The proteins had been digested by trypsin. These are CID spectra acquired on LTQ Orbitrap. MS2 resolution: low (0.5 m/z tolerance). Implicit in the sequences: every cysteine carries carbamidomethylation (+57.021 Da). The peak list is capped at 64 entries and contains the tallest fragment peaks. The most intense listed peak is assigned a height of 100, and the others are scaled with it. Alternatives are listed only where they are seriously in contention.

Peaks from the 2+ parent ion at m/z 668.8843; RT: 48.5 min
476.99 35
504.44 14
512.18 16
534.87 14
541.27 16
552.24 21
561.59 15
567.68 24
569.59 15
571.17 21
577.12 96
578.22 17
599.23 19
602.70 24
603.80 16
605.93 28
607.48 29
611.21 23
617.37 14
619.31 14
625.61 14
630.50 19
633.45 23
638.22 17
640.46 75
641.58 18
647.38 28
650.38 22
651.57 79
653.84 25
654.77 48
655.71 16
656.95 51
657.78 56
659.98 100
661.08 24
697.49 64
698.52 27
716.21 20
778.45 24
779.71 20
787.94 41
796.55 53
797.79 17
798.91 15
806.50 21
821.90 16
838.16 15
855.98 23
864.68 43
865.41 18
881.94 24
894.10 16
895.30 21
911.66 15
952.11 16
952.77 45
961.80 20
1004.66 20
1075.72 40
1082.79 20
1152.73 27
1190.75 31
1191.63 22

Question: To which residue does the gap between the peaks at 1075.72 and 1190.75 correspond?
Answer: The gap is 115.03, which matches aspartate (D), residue mass 115.03.

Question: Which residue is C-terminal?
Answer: Residue: lysine (K).

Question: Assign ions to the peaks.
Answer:
* 640.46 = y6
* 796.55 = y7 +R
* 952.77 = y9 +GV
* 476.99 = y9^2+
* 1152.73 = y11 +AE
* 577.12 = y11^2+
* 633.45 = y12^2+ +I
* 697.49 = b7
* 1004.66 = b10 +PPL
* 1075.72 = b11 +A
* 1190.75 = b12 +D
* 659.98 = parent-18^2+
* 641.58 = y6 M+1
* 698.52 = b7 M+1
* 1191.63 = b12 M+1

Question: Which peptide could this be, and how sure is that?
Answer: AIAEGVRPPLADK, confident

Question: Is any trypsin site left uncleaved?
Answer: Zero.

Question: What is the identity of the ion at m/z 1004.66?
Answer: The ion b10 gives the peak at m/z 1004.66; it corresponds to the first 10 residues (AIAEGVRPPL), charge 1+.

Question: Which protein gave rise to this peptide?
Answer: Triosephosphate isomerase (tpiA, A0A8I2KF13, Rhizobium leguminosarum), residues 27 to 39.

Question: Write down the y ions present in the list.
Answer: y6, y7, y9, y11 and y12.